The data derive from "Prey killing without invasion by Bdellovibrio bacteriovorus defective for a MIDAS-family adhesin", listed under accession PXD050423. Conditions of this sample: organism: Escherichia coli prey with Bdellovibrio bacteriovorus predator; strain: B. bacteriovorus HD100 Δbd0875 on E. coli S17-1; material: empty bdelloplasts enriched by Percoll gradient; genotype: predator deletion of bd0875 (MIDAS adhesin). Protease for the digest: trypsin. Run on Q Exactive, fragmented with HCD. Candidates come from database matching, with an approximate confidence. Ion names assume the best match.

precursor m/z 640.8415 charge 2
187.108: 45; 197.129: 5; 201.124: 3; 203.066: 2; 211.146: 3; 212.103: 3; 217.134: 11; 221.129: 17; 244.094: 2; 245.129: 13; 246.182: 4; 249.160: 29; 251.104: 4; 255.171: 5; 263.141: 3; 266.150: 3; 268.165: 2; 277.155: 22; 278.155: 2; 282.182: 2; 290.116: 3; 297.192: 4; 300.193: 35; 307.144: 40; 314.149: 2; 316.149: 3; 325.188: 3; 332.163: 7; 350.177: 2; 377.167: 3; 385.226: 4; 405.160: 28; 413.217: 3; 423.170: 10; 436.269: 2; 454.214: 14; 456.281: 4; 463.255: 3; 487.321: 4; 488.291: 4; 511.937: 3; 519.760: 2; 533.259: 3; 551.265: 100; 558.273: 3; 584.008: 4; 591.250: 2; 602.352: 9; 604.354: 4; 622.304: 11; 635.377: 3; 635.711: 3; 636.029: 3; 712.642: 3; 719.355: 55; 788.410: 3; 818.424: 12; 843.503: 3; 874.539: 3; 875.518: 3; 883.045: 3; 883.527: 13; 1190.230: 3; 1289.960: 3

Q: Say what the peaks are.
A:
y4	551.265
y6	719.355
b2	187.108
y2	307.144
b3	300.193
int. IY-CO	249.160
int. PFC(+57.02)	405.160
int. IY	277.155
y3	454.214
int. PF	245.129
y7	818.424
y5	622.304
int. PF-CO	217.134
int. VP	197.129
y2-NH3	290.116
int. PAP	266.150
int. PAPF	413.217
b4	463.255
int. YV	263.141
b3-H2O	282.182
int. VPA	268.165

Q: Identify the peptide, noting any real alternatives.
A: SVIYVPAPFC(+57.02)K
Reliability: very strong

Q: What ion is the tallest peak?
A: Ion: y4. m/z: 551.265. Corresponds to the last 4 residues (PFCK), charge 1+.